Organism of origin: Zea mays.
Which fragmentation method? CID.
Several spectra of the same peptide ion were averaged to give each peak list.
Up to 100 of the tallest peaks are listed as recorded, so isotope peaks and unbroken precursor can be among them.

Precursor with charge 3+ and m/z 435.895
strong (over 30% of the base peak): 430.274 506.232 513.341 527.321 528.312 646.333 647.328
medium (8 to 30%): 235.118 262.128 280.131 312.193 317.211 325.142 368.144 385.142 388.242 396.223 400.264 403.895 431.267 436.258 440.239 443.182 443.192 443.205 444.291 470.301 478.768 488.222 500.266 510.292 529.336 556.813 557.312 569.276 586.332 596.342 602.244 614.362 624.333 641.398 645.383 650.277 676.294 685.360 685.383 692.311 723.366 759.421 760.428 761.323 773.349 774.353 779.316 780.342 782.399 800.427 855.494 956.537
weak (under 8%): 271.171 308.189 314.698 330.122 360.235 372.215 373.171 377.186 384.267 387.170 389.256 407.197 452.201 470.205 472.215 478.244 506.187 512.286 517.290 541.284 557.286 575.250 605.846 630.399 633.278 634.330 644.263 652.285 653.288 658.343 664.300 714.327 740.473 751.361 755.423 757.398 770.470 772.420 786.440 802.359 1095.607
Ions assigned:
* 430.274 = y4
* 527.321 = y5 +P
* 614.362 = y6 +S
* 800.427 = y7 +W
* 280.131 = b3 +AAH
* 377.186 = b4 +P
* 506.232 = b5 +E
* 692.311 = b6 +W
* 779.316 = b7 +S
* 271.171 = y2-NH3
* 510.292 = y5-NH3
* 596.342 = y6-H2O
* 782.399 = y7-H2O
* 262.128 = b3-H2O
* 488.222 = b5-H2O
* 761.323 = b7-H2O
* 557.286 = b11-H2O^2+
* 664.300 = a6
Peptide: AAHPEWSPAAIR
Probability: 99%
Theoretical neutral mass: 1304.6626 Da
Share of listed intensity explained: 31%
Bonds covered: 6 of 11